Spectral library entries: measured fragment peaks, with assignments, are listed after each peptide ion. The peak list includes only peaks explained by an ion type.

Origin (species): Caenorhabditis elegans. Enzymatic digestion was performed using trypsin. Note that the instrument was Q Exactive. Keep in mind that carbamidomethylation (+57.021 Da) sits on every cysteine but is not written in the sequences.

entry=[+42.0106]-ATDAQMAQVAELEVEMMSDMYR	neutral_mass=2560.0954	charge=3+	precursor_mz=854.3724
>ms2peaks
197.092: 10 b2-H2O
200.103: 14 int(AQ)
217.082: 19 int(TD)
243.134: 12 int(EL)
288.118: 16 int(TDA)
312.120: 55 b3-H2O
330.131: 91 b3
338.182: 18 y2
401.166: 95 b4
511.217: 11 b5-H2O
529.224: 36 b5
584.249: 42 y4
660.266: 53 b6
671.280: 100 y5
731.306: 31 b7
802.324: 77 y6
933.360: 62 y7
958.429: 39 b9
1062.402: 96 y8
1161.470: 68 y9
1290.512: 38 y10
1532.637: 12 y12
1603.684: 32 y13
//
ID confidence: 99%

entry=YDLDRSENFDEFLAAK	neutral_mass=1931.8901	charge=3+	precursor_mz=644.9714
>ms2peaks
136.076: 100 imm(Y)
229.118: 33 int(DL)
251.102: 28 a2
279.097: 34 b2
289.187: 29 y3
402.271: 13 y4
549.340: 21 y5
678.381: 25 y6
713.853: 9 y12++
771.361: 19 y13++
793.411: 27 y7
885.420: 40 y15++
940.472: 13 y8
993.429: 26 b8
//
ID confidence: 99%